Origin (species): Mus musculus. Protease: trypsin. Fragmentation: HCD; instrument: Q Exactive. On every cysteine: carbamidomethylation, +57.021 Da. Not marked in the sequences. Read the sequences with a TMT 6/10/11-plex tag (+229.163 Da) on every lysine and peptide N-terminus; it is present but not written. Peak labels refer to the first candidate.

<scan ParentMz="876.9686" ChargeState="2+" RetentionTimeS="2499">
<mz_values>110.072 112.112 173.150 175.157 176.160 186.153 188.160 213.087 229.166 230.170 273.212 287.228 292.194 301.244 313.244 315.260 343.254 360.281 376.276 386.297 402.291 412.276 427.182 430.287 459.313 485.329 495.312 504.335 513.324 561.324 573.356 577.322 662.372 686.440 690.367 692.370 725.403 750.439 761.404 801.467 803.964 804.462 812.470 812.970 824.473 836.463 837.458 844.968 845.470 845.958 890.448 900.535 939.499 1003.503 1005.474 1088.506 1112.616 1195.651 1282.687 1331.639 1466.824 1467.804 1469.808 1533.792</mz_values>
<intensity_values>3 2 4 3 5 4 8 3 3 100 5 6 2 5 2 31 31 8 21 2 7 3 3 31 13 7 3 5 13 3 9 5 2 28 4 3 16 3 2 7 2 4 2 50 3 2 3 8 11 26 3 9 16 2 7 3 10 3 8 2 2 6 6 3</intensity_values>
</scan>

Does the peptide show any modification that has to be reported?
Yes, it carries oxidation on M3 and oxidation on M10.

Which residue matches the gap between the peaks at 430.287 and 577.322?
A difference of 147.035 is observed; it matches methionine (M) with oxidation, residue mass 147.035.

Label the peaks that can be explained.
{"230.17": "whole tag", "315.26": "a1+", "343.25": "b1+", "376.28": "y1+", "402.29": "a2+", "412.28": "b2-H2O+", "427.18": "internal PDVD", "430.29": "b2+", "459.31": "y2-CH4SO+", "513.32": "b3-CH4SO+", "573.36": "y3-CH4SO+", "577.32": "b3+", "686.44": "y4-CH4SO+", "725.40": "b5-CH4SO+", "750.44": "y4+", "801.47": "y5-CH4SO+", "824.47": "b6-CH4SO+", "844.97": "precursor-CH4SO++", "845.47": "precursor-CH4SO++ isotope", "900.54": "y6-CH4SO+", "939.50": "b7-CH4SO+", "1003.50": "b7+", "1112.62": "y8-CH4SO+"}

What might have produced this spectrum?
ISM(ox)PDVDLNM(ox)K
Confidence: almost certain, 99%

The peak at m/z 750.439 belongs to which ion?
The ion at m/z 750.439 is y4+, corresponding to the last 4 residues (LNMK), charge 1+.

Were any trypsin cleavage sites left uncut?
It has none.

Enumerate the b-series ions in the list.
b1, b2, b3 and b7.

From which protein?
AHNAK nucleoprotein (Ahnak, E9Q616), residues 1194 to 1204.